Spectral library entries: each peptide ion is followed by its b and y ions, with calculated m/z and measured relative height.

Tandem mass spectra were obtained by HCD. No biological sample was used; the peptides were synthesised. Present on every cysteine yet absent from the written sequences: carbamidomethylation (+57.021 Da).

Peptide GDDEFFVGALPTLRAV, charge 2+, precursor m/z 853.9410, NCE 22
173.056 1 b(2)
189.123 1 y(2)
288.083 2 b(3)
345.224 9 y(3)
417.125 7 b(4)
458.309 3 y(4)
559.356 2 y(5)
564.194 15 b(5)
572.348 1 y(11)^2
645.882 2 y(12)^2
656.409 100 y(6)
710.403 1 y(13)^2
711.262 21 b(6)
759.883 5 b(14)^2
767.917 1 y(14)^2
769.493 31 y(7)
795.402 6 b(15)^2
810.330 38 b(7)
840.530 14 y(8)
867.352 6 b(8)
897.552 92 y(9)
938.389 20 b(9)
996.620 32 y(10)
1051.473 35 b(10)
1143.688 21 y(11)
1148.526 1 b(11)
1249.573 1 b(12)
1290.757 4 y(12)
1362.658 2 b(13)
1518.759 1 b(14)

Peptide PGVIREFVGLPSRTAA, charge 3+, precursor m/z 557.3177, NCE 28
155.081 6 b(2)
161.092 1 y(2)
254.150 3 b(3)
262.140 1 y(3)
262.171 1 b(5)^2
301.666 67 y(6)^2
326.692 3 b(6)^2
358.208 3 y(7)^2
367.234 1 b(4)
400.227 18 b(7)^2
418.241 1 y(4)
449.761 16 b(8)^2
478.272 28 b(9)^2
505.273 6 y(5)
523.335 1 b(5)
534.814 15 b(10)^2
583.340 1 b(11)^2
602.326 100 y(6)
652.359 3 y(12)^2
652.378 3 b(6)
704.907 1 b(13)^2
708.902 7 y(13)^2
715.410 3 y(7)
755.430 1 b(14)^2
758.436 7 y(14)^2
772.431 17 y(8)
786.946 26 y(15)^2
790.949 1 b(15)^2
799.446 7 b(7)
871.500 2 y(9)
898.515 3 b(8)
955.536 22 b(9)
1018.568 1 y(10)
1068.620 9 b(10)

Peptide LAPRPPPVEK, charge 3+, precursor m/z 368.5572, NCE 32
147.113 88 y(1)
185.128 56 b(2)
219.645 5 b(4)^2
268.171 9 b(5)^2
276.155 50 y(2)
285.168 3 y(5)^2
316.698 1 b(6)^2
333.695 4 y(6)^2
375.224 10 y(3)
411.745 5 y(7)^2
438.282 5 b(4)
460.272 100 y(8)^2
472.277 28 y(4)
495.790 29 y(9)^2
569.329 34 y(5)
666.382 52 y(6)
729.441 2 b(7)
822.483 4 y(7)